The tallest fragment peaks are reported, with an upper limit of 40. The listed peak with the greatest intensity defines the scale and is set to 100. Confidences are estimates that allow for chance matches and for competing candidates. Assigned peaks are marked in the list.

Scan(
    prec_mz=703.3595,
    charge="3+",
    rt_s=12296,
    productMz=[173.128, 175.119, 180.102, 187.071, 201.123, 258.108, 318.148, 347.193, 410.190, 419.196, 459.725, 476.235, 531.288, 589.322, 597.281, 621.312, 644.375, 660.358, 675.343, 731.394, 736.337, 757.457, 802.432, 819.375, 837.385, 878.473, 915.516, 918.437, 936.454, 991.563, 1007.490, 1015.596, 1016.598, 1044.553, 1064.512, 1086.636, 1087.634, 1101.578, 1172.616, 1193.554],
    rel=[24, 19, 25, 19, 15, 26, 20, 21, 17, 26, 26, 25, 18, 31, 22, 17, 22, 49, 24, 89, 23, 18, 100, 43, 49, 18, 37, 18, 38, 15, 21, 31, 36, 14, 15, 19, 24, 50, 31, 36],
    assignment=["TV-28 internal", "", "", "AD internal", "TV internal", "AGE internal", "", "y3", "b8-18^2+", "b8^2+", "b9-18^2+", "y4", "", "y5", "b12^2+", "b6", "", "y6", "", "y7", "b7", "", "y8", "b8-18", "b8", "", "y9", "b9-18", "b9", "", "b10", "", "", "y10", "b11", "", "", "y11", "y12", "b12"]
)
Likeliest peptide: AHNINADTVAGELAAALEAEK
Posterior probability: 99%
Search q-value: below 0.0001; Stretches of unproven order: A1-A6, A19-K21

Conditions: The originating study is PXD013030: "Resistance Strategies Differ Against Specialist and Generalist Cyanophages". The protease here was trypsin. Instrument = Q Exactive; fragmentation = HCD.